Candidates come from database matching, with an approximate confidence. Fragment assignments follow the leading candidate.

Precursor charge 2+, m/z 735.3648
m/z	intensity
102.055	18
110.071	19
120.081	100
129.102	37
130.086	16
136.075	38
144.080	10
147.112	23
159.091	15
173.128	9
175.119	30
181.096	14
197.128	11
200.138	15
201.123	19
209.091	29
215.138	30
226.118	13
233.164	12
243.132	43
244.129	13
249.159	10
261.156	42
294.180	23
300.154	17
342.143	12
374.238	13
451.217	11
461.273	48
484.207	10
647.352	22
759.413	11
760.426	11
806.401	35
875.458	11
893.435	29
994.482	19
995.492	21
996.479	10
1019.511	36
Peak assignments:
  147.112 y1
  261.156 y2
  374.238 y3
  461.273 y4
  647.352 y5
  760.426 y6
  875.458 y7
  1019.511 y9
  209.091 b2
  451.217 b4
  129.102 y1-H2O
  130.086 y1-NH3
  244.129 y2-NH3
  181.096 a2
  294.180 a3
  300.154 int LEG
  102.055 Imm-E
  159.091 Imm-W
Assignment: (pyro)-QPLEGSDLWSLNK (almost certain, 99%)
Modifications: cyclisation to pyroglutamate on the N-terminus
Formula: C66H100N16O22
Calculated mass: 1468.7198 Da
Mass error: -3.2 ppm
Intensity explained: 44%
Cleavages seen: 9 of 12

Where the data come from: organism=Homo sapiens. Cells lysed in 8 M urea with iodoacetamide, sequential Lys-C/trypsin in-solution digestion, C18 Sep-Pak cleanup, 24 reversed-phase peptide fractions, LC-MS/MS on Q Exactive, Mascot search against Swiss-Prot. Conditions of this sample: run type: fraction series; strain: MHCC97H; material: cells; health: hepatocellular carcinoma; method: Q Exactive, data-dependent LC-MS/MS. Fragmentation | HCD.